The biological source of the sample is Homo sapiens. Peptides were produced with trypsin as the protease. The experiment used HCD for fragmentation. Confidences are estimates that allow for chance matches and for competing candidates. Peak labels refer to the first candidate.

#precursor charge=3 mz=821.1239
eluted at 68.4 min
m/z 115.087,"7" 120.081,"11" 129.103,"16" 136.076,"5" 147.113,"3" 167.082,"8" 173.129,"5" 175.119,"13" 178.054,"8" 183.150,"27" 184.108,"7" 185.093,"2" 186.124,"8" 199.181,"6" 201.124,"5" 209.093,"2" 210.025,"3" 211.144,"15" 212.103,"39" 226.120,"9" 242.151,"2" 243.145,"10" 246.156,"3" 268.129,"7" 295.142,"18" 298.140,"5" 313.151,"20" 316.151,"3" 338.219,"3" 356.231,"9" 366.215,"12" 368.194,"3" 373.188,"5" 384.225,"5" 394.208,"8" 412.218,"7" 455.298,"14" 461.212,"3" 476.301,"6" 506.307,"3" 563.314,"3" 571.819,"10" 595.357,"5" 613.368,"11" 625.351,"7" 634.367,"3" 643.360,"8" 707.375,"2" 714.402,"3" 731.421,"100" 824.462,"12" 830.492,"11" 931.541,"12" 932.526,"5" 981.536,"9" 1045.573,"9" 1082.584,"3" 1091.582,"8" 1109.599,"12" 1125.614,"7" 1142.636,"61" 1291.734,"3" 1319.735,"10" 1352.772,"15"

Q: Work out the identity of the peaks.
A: 175.119 y1, 246.156 y2, 506.307 y4, 634.367 y5, 731.421 y6, 366.215 y6(2+), 830.492 y7, 931.541 y8, 1045.573 y9, 1142.636 y10, 571.819 y10(2+), 1352.772 y12, 243.145 b2, 356.231 b3, 455.298 b4, 613.368 b6, 824.462 b8, 1109.599 b11, 1319.735 b13, 714.402 y6-NH3, 1125.614 y10-NH3, 563.314 y10-NH3(2+), 226.120 b2-NH3, 338.219 b3-H2O, 595.357 b6-H2O, 1091.582 b11-H2O, 1291.734 a13, 167.082 int. PS-H2O, 173.129 int. TV-CO, 183.150 int. PL-CO, 184.108 int. PN-CO, 185.093 int. PS, 201.124 int. TV, 211.144 int. PL, 212.103 int. PN, 295.142 int. TPN-H2O, 313.151 int. TPN, 373.188 int. PQF, 412.218 int. PNTV, 120.081 imm. F

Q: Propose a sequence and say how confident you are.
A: NKLVGTPNPSTPLPNTVPQFIAR [confident]

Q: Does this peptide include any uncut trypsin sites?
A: 1, namely after K2.